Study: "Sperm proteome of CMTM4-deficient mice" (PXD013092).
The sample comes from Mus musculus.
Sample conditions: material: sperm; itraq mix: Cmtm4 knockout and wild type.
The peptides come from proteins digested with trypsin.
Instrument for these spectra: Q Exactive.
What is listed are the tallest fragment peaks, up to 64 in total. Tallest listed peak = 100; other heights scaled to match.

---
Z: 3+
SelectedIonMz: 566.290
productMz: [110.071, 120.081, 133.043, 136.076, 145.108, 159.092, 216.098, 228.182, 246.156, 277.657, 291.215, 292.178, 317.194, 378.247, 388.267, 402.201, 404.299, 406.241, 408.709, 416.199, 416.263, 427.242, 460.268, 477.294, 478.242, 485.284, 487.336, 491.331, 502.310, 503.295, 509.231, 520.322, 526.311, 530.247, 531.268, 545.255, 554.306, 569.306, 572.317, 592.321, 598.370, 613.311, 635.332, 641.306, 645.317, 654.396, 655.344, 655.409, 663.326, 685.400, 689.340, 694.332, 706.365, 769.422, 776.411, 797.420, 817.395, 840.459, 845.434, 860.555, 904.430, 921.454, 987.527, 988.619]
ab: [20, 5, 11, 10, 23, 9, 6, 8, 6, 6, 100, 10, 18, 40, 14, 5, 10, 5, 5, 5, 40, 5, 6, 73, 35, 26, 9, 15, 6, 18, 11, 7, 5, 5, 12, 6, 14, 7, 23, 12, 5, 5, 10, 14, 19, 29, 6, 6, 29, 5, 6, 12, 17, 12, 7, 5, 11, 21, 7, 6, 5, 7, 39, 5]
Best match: (+144.10)-TAVSC(+57.02)LSQNDWK(+144.10)
Assignment confidence: 0.99
Other candidates: none found
Formula: C67[13C]6H117N19[15N]2O23S
Explained intensity: 53%
Backbone bonds with an ion: 10 of 11
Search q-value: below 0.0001
Precursor neutral mass: 1695.848 Da
Marked peaks:
- 291.215: y1
- 477.294: y2
- 592.321: y3
- 706.365: y4
- 921.454: y6
- 641.306: y9²⁺
- 246.156: b1
- 317.194: b2
- 416.263: b3
- 503.295: b4
- 663.326: b5
- 776.411: b6
- 460.268: y2-NH3
- 689.340: y4-NH3
- 817.395: y5-NH3
- 408.709: y5-H2O²⁺
- 904.430: y6-NH3
- 485.284: b4-H2O
- 645.317: b5-H2O
- 845.434: b7-H2O
- 388.267: a3
- 635.332: a5
- 216.098: internal SQ
- 133.043: imm C(cam)
- 159.092: imm W
- 145.108: tag ion